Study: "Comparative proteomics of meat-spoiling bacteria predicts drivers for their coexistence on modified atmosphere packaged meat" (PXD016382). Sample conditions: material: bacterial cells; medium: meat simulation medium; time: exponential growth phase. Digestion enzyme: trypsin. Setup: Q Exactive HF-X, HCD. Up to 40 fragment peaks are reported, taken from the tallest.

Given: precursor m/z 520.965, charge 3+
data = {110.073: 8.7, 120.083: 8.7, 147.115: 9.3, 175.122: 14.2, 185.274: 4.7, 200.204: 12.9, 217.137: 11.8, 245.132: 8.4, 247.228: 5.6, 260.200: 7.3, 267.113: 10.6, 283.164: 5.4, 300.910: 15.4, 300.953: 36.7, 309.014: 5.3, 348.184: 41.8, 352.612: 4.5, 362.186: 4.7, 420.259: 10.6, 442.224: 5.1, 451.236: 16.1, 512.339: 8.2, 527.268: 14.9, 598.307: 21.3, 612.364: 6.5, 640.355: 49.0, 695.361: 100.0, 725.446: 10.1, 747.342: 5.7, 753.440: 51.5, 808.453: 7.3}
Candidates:
1. HELFLLIPFFER (prob. 99%)
Molecular formula: C78H113N17O17; Monoisotopic mass: 1559.8500 Da; Protein: HD domain-containing protein (ywfO, A0A1D2L269); Taxon: Brochothrix thermosphacta; Measured neutral mass: 1559.873 Da
Fragment assignments:
mz,ion
110.073,immonium H
120.083,immonium F
175.122,y1
217.137,int PF-CO
245.132,int PF
267.113,b2
348.184,y5²⁺
362.186,b3-H2O
451.236,y3
527.268,b4
598.307,y4
640.355,b5
695.361,y5
725.446,a6
753.440,b6
808.453,y6